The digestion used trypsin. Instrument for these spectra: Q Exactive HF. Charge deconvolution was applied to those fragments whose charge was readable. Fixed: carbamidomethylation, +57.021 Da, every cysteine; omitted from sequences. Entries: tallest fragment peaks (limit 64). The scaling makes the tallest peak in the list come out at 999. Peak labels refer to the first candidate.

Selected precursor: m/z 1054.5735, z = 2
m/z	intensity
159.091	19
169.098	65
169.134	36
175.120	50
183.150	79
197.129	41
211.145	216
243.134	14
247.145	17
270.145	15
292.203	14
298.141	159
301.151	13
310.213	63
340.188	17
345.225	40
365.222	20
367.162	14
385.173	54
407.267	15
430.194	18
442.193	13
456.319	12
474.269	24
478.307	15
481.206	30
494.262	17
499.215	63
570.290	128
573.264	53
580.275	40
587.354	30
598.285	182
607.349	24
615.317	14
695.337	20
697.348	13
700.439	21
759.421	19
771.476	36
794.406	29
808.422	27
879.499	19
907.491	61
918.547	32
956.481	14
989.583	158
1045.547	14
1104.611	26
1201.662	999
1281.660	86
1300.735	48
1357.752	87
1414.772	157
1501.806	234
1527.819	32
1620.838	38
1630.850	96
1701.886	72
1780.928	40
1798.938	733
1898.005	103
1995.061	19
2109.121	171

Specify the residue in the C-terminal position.
It is arginine (R).

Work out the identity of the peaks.
175.120  y1
345.225  y3
474.269  y4
587.354  y5
700.439  y6
771.476  y7
918.547  y8
989.583  y9
1104.611  y10
1201.662  y11
1300.735  y12
1357.752  y13
1414.772  y14
1501.806  y15
1630.850  y16
1701.886  y17
1798.938  y18
1898.005  y19
1995.061  y20
211.145  b2
310.213  b3
407.267  b4
478.307  b5
607.349  b6
808.422  b9
907.491  b10
1780.928  y18-18
292.203  b3-18
183.150  a2
879.499  a10
169.098  int PA
169.134  int PV-28
197.129  int PV
243.134  int LE
298.141  int PAE
301.151  int SGGV
365.222  int PVPA
385.173  int PAES
442.193  int PAESG
494.262  int PVPAE
499.215  int PAESGG
615.317  int PDAFAL

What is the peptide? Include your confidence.
  IPVPAESGGVPDAFALLEAVR, confident

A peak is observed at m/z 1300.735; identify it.
At m/z 1300.735 the ion is y12, which denotes the last 12 residues (VPDAFALLEAVR), charge 1+.

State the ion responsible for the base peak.
The signal at m/z 1201.662 is annotated y11: the last 11 residues (PDAFALLEAVR), charge 1+.